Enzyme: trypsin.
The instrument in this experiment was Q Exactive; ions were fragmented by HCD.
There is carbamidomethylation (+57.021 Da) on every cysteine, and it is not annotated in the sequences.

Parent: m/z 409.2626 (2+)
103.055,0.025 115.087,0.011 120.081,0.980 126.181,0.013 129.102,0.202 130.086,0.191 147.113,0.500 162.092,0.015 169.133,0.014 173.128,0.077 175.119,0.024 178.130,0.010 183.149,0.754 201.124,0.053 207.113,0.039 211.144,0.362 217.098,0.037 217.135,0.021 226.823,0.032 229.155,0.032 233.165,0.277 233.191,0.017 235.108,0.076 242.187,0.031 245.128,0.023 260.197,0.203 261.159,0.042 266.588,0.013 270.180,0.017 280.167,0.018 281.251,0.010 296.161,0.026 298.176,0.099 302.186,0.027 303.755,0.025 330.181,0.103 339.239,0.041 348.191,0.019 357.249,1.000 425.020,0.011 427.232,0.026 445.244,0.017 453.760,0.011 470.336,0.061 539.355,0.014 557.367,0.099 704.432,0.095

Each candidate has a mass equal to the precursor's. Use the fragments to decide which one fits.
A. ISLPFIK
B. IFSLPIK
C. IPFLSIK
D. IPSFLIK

IFSLPIK, candidate B.

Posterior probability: 99%
Peak labels: 120.081 immonium F | 129.102 y1-H2O | 130.086 y1-NH3 | 147.113 y1 | 173.128 internal-SL-CO | 183.149 internal-LP-CO | 201.124 internal-SL | 207.113 internal-FS-CO | 211.144 internal-LP | 217.098 internal-FS-H2O | 233.165 a2 | 235.108 internal-FS | 242.187 y2-H2O | 260.197 y2 | 261.159 b2 | 270.180 y5-H2O^2 | 280.167 internal-SLP-H2O | 298.176 internal-SLP | 330.181 b3-H2O | 339.239 y3-H2O | 348.191 b3 | 357.249 y3 | 445.244 internal-FSLP | 470.336 y4 | 539.355 y5-H2O | 557.367 y5 | 704.432 y6